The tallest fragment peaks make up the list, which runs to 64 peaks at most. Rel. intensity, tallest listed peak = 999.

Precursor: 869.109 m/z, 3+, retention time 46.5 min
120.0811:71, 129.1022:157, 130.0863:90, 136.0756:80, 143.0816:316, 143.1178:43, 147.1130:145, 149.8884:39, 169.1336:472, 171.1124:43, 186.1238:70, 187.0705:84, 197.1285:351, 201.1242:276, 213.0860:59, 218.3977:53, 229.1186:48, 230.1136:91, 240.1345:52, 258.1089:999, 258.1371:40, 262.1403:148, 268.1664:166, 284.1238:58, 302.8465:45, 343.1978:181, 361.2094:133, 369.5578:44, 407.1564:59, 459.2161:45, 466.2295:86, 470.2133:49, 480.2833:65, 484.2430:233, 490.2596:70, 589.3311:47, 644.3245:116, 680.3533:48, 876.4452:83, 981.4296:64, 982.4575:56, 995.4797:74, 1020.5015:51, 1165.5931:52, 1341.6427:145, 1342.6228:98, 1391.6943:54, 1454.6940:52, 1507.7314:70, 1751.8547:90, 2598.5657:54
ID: AADIPVATDPVTLPDRSQNPADVDK 0.90
Measured neutral mass: 2604.305 Da | Termini: one end was not made by the enzyme
Matched peaks: 129.10 (y1-H2O); 130.09 (y1-NH3); 143.08 (b2); 143.12 (int(VA-CO)); 147.11 (y1); 169.13 (int(PV-CO)); 171.11 (int(VA)); 187.07 (int(AD)); 197.13 (int(PV)); 201.12 (int(VT)); 213.09 (int(DP)); 229.12 (int(DI)); 230.11 (a3); 258.11 (b3); 262.14 (y2); 268.17 (int(PVA)); 284.12 (int(PAD)); 343.20 (y3-H2O); 361.21 (y3); 484.24 (int(PVATD)); 644.32 (y6); 876.45 (y16++); 1341.64 (y12)

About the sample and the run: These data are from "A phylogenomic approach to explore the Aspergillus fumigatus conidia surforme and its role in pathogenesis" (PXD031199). The sample: material: conidial surface peptides (trypsin shaving); medium: potato dextrose agar. Peptides were generated by digestion with trypsin. Analysis was carried out on Q Exactive HF.